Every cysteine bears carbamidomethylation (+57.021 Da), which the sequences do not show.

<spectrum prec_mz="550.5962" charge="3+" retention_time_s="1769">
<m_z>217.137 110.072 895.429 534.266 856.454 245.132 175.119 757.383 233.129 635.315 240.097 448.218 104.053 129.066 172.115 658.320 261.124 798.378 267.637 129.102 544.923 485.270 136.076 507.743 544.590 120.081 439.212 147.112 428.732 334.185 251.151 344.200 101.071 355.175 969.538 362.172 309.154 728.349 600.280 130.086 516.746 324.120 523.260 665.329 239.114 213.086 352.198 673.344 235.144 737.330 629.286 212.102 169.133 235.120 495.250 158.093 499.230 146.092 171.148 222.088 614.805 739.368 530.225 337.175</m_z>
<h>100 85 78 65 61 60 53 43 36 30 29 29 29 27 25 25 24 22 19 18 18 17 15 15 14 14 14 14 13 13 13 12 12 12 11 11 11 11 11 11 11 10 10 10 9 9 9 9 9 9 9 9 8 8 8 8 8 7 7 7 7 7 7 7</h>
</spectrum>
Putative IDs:
#1 QQM(ox)TLHPYTPFDR (99%)
Chemical formula: C73H108N20O22S
Bond coverage: 6 of 12
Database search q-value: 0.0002
Protein: Venom factor isoform X1 (LOC106592053, A0ABM3DZ83)
Protein positions: 476-488
Taxon: Salmo salar
Order taken from the database: Q1-L5, P10-D12
Interpreted peaks: {"110.07": "Imm-H", "895.43": "y7", "534.27": "y4", "175.12": "y1", "233.13": "PY-CO internal", "635.32": "y5", "240.10": "b2-NH3", "448.22": "y7 2+", "104.05": "Imm-M", "261.12": "PY internal", "798.38": "y6", "267.64": "y4 2+", "544.92": "precursor-NH3 3+", "136.08": "Imm-Y", "507.74": "y8-H2O 2+", "544.59": "precursor-H2O 3+", "120.08": "Imm-F", "439.21": "y7-H2O 2+", "334.19": "TLH-H2O internal", "251.15": "LH internal", "101.07": "a1", "362.17": "M(ox)TL internal", "309.15": "y5-H2O 2+", "600.28": "b5-H2O", "516.75": "y8 2+", "239.11": "b2-H2O", "352.20": "TLH internal", "235.12": "HP internal", "158.09": "y1-NH3", "499.23": "b8-H2O 2+", "614.81": "y10-H2O 2+"}

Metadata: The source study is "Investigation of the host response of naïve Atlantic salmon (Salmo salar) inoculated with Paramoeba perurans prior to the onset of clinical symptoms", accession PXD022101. This sample is of Salmo salar origin. Sample conditions: material: blood serum. The protease used was trypsin. The measurements used Q Exactive as the mass spectrometer and HCD for fragmentation.